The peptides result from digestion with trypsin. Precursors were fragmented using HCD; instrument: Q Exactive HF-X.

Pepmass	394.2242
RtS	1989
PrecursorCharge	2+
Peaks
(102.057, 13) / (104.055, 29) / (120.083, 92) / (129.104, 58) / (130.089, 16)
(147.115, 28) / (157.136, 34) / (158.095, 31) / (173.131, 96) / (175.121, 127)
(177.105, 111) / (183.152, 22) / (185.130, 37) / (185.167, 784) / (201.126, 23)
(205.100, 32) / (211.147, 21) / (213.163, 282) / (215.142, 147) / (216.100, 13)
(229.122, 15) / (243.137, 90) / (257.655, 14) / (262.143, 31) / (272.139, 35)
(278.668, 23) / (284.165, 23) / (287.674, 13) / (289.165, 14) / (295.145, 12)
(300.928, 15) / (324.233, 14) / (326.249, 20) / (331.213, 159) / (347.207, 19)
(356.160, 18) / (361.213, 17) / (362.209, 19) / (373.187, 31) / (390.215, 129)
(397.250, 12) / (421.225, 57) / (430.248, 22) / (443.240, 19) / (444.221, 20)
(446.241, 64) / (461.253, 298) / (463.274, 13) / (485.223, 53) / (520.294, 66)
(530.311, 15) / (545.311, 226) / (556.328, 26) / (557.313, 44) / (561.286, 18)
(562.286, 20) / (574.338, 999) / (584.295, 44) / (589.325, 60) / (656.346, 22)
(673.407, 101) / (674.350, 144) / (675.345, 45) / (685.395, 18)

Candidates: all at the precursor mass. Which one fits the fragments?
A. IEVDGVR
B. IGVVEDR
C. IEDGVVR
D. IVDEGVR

IEVDGVR (A). b and y ions matched to peaks: 6 for A, 2 for B, 4 for C and 4 for D.

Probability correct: 0.99
Labelled peaks: 545.311 y5+, 331.213 y3+, 215.142 a2+, 674.350 y6+, 175.121 y1+, 243.137 b2+, 446.241 y4+, 158.095 y1-NH3+, 656.346 y6-H2O+, 102.057 imm E
Another precursor seems to contribute: LVLATNR (2+), giving 213.163 b2+, 289.165 y2+, 326.249 b3+, 390.215 y3+, 461.253 y4+, 574.338 y5+, 673.407 y6+